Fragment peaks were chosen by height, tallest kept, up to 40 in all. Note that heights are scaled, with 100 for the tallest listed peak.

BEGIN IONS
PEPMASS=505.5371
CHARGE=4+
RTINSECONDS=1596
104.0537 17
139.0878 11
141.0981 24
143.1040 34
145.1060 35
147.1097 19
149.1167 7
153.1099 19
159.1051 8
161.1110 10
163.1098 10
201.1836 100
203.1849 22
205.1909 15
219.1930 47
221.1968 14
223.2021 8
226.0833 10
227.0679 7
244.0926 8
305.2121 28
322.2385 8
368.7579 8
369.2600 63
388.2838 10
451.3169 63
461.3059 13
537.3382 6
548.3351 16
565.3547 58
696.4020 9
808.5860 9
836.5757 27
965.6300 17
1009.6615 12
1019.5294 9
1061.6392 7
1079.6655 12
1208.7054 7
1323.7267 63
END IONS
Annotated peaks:
| m/z | ion |
|---|---|
| 104.0537 | immonium M |
| 226.0833 | internal-EN-18 |
| 244.0926 | internal-EN |
| 305.2121 | tag ion |
| 369.2600 | b1(2+) |
| 451.3169 | y1 |
| 548.3351 | y2-17 |
| 565.3547 | y2 |
| 696.4020 | y3 |
| 808.5860 | a2 |
| 836.5757 | b2 |
| 965.6300 | b3 |
| 1061.6392 | b4-18 |
| 1079.6655 | b4 |
| 1208.7054 | b5 |
| 1323.7267 | b6 |
Candidate sequences:
  (+304.21)-K(+304.21)VENEDMNK(+304.21) (prob. 0.99)
Precursor mass error: -2.1 ppm
Bonds covered: 8 of 8
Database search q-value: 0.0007
Species: Homo sapiens

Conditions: Species: Homo sapiens. The study examines how the proteome of the human lung adenocarcinoma cell line Calu-3 changes on SARS-CoV-2 infection. Infection was done with and without calpeptin, a cysteine protease inhibitor that acts on the viral protease Mpro and on host cathepsin L and calpain. Each sample was fractionated, apparently by cation exchange, and the fractions were analysed by LC-MS/MS. Protease: trypsin. Mass spectrometer: TripleTOF 5600.